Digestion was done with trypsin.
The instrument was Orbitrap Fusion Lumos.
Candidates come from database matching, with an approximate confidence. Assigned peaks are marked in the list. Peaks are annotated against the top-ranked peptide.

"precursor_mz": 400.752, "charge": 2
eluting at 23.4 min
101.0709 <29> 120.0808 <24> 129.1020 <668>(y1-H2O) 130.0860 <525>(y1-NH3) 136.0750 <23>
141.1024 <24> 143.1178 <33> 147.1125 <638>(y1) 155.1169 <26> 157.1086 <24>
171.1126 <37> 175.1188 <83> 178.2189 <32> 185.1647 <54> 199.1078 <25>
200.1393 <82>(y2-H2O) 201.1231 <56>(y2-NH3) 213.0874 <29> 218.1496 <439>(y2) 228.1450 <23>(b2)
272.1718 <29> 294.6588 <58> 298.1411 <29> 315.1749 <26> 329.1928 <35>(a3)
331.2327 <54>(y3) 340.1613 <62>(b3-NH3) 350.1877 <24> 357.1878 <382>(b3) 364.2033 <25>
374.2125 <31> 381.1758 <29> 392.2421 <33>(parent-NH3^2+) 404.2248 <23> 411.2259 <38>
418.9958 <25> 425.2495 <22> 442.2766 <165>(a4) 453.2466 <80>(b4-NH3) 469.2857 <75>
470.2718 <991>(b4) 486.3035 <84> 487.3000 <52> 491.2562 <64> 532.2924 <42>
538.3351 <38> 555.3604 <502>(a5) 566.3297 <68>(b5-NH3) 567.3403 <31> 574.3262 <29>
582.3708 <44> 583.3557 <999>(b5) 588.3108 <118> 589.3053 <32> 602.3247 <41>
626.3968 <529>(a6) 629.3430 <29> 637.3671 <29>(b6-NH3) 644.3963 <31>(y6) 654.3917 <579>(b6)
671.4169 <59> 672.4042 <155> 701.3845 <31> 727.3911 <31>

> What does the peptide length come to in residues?
Length: 7 residues.

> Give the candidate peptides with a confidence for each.
RAEILAK, probability 0.99

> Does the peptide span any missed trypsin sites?
Missed after R1; count 1.

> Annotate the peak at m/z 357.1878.
m/z 357.1878 is assigned as b3, that is, the first 3 residues (RAE), charge 1+.

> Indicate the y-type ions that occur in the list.
y1, y2, y3 and y6.

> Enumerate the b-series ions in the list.
b2, b3, b4, b5 and b6.